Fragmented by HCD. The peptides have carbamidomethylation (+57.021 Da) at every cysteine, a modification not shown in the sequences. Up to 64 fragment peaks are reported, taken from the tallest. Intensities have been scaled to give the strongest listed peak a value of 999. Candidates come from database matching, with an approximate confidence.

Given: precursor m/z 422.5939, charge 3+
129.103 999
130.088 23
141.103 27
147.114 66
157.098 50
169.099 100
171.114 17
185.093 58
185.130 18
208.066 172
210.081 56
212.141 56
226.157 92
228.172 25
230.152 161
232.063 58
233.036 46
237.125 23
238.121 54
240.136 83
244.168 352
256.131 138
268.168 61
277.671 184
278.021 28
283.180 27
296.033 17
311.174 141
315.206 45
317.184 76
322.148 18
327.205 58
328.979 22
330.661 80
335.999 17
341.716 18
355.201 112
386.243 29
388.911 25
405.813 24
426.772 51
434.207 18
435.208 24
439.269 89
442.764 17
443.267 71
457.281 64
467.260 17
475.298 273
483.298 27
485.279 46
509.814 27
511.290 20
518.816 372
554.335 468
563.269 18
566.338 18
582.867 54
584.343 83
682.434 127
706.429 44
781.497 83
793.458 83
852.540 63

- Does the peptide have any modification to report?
  No, none to report.

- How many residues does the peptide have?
  The peptide has 13 residues.

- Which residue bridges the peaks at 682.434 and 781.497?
  The residue mass of valine (V) is 99.068, which matches the gap of 99.063.

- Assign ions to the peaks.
  y1: 147.11
y2: 244.17
y3: 315.21
y4: 386.24
y5: 457.28
y6: 554.34
y6²⁺: 277.67
y7: 682.43
y7²⁺: 341.72
y8: 781.50
y9: 852.54
y9²⁺: 426.77
y10²⁺: 475.30
y11²⁺: 518.82
y12²⁺: 582.87
y12³⁺: 388.91
b2: 230.15
b3: 317.18
b5: 485.28
b6: 584.34
y1-H2O: 129.10
y1-NH3: 130.09
y2-H2O: 226.16
y11-H2O²⁺: 509.81
b2-H2O: 212.14
b5-H2O: 467.26
b6-H2O: 566.34
internal PA-CO: 141.10
internal SP-CO: 157.10
internal PA: 169.10
internal AV: 171.11
internal SP: 185.09
internal VK: 228.17
internal SPA-H2O: 238.12
internal PAA: 240.14
internal SPA: 256.13
internal PAV: 268.17
internal PAAA: 311.17
internal SPAV: 355.20

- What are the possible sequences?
  TKSPAVKPAAAPK
Confidence: 0.99
Could also be: nothing close